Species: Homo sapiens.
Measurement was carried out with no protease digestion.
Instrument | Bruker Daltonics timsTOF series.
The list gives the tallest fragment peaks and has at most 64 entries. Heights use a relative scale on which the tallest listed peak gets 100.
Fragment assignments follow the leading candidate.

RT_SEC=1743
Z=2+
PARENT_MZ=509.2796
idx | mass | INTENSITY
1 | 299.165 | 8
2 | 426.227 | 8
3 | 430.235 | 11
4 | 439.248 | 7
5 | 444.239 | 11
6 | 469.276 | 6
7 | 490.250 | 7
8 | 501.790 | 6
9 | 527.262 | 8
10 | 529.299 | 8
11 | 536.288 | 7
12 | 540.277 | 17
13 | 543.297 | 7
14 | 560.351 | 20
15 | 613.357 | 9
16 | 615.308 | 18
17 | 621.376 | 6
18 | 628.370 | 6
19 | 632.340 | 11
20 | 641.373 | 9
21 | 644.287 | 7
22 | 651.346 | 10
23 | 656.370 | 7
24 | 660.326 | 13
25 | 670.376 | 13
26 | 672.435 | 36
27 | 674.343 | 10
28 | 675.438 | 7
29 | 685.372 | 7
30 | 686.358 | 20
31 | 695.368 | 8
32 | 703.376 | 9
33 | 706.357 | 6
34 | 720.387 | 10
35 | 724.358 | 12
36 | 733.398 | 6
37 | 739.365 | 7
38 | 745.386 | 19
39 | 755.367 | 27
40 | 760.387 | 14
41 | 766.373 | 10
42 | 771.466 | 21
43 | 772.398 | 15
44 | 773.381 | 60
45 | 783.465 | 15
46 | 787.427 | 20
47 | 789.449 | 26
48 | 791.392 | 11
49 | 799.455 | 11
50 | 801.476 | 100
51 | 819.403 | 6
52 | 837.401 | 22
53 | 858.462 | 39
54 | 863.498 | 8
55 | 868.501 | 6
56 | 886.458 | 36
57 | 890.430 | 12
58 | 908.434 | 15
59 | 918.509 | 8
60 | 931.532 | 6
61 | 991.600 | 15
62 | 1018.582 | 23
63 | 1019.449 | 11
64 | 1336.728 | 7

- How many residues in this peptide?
  The peptide is 9 residues long.

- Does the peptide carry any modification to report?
  No.

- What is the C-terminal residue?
  It is leucine or isoleucine (L/I).

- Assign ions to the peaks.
  615.31 b(5), 672.44 y(6), 686.36 b(6), 745.39 a(7), 755.37 b(7)-H2O, 773.38 b(7), 783.47 y(7)-H2O, 801.48 y(7), 858.46 a(8), 886.46 b(8)

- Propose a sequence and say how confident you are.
  SEELRASLL
Confidence: near certain

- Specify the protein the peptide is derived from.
  Dynamin-binding protein (DNMBP, Q6XZF7), residues 1273 to 1281.

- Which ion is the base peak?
  For m/z 801.476, the assignment is y(7): the last 7 residues (ELRASLL), charge 1+.

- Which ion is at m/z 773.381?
  mz=773.381; ion=b(7); description=the first 7 residues (SEELRAS), charge 1+